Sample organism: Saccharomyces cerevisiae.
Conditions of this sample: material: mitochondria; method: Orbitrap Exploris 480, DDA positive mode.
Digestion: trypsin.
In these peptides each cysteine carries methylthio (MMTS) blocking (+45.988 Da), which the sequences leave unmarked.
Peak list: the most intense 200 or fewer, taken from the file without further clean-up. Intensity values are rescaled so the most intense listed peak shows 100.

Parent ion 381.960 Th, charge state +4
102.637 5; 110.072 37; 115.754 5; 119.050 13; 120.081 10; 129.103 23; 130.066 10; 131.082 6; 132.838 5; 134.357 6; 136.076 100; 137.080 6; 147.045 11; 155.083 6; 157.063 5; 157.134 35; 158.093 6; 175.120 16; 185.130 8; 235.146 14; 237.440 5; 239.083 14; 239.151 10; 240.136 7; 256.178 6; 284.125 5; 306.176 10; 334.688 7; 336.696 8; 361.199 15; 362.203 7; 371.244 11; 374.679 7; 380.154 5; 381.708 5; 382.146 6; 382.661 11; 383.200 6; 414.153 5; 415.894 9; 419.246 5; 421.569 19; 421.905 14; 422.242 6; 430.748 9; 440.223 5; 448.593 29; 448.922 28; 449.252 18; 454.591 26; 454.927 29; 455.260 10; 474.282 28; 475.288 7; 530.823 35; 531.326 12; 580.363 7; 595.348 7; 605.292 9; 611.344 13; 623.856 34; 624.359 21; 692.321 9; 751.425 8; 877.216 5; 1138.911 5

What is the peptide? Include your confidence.
YVRPLNNGHLWR (0.99)

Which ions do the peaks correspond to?
immonium H 110.072; immonium Y 136.076; immonium Y iso1 137.080; y1-NH3 158.093; y1 175.120; a2 235.146; internal VR 256.178; y4++ 306.176; y5++ 334.688; y2 361.199; y2 iso1 362.203; b3 419.246; y10+++ 421.569; y10+++ iso1 421.905; y10+++ iso2 422.242; y7-NH3++ 440.223; y11+++ 454.591; y11+++ iso1 454.927; y11+++ iso2 455.260; y3 474.282; y3 iso1 475.288; y4 611.344

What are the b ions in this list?
b3.

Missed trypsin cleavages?
No site was missed.

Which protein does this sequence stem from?
Large ribosomal subunit protein uL16m (MRPL16, P38064), residues 100 to 111.